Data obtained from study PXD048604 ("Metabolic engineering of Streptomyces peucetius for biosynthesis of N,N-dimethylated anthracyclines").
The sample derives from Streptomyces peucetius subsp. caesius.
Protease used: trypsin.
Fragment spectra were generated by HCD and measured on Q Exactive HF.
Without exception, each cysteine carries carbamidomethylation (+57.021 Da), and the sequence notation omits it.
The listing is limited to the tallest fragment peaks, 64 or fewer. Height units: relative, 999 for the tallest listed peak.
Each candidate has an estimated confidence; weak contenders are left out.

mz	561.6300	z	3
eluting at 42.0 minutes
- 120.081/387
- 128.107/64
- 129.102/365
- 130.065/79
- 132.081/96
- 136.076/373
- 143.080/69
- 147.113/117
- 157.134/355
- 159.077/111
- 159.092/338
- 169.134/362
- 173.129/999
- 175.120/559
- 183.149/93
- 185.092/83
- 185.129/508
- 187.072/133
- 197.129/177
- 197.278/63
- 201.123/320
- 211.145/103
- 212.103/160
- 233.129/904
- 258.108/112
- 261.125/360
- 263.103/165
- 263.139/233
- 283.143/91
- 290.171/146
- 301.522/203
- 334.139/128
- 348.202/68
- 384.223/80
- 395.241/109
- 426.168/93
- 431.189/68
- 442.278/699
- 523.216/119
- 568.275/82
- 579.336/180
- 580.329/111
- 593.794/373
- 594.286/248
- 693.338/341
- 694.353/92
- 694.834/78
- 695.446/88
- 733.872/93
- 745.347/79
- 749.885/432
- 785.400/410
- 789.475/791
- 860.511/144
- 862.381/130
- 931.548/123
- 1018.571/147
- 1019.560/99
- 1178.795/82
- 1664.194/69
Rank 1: PYFDAASAAPLHPVAR (0.99)
Modifications: none
Monoisotopic mass: 1681.8576 Da
Mass error: +6.3 ppm
Bonds covered: 9 of 15
Protein: Cysteine desulfurase/sulfurtransferase TusA family protein (OGH68_09475, A0ABY6I3Z0)
Species: Streptomyces peucetius
Fragment annotation:
m/z 175.12: y1 +R
m/z 442.28: y4 +PVA
m/z 579.34: y5 +H
m/z 290.17: y5^2+
m/z 789.48: y7 +PL
m/z 395.24: y7^2+
m/z 860.51: y8 +A
m/z 931.55: y9 +A
m/z 1018.57: y10 +S
m/z 261.13: b2 +PY
m/z 523.22: b4 +FD
m/z 233.13: a2
m/z 258.11: internal DAA
m/z 334.14: internal FDA
m/z 348.20: internal PLH
m/z 426.17: internal YFD
m/z 120.08: imm F
m/z 136.08: imm Y